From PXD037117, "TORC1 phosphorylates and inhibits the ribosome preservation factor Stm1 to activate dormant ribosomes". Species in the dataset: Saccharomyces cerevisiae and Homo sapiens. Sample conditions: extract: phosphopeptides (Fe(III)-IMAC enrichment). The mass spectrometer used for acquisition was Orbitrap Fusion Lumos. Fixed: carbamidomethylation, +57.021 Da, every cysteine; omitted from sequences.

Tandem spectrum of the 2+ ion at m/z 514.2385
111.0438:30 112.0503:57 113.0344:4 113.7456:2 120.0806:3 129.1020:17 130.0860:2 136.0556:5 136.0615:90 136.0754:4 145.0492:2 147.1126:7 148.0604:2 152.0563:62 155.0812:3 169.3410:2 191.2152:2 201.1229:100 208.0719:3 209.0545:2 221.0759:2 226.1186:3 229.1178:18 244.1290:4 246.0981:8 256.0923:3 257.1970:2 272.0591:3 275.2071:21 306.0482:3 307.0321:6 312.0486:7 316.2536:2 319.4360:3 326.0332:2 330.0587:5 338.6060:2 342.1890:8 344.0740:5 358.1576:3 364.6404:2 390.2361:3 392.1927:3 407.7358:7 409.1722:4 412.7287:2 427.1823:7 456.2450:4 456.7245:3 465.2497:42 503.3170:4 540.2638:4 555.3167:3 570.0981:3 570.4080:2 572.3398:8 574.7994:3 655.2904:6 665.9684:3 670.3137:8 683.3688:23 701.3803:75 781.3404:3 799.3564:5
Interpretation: DIES[Phospho]LDKK
Certainty: confident
Formula: C40H71N10O19P; Calculated monoisotopic mass: 1026.4635 Da; Precursor mass error: -1.0 ppm; Bond coverage: 7 of 7
Identified fragments:
147.1126,y1
275.2071,y2
390.2361,y3
503.3170,y4
670.3137,y5
799.3564,y6
456.7245,y7 2+
229.1178,b2
358.1576,b3
129.1020,y1-H2O
130.0860,y1-NH3
257.1970,y2-H2O
572.3398,y5-H3PO4
701.3803,y6-H3PO4
781.3404,y6-H2O
407.7358,y7-H3PO4 2+
427.1823,b4-H3PO4
540.2638,b5-H3PO4
655.2904,b6-H3PO4
392.1927,b7-H3PO4 2+
201.1229,a2
465.2497,p-H3PO4 2+
244.1290,DK internal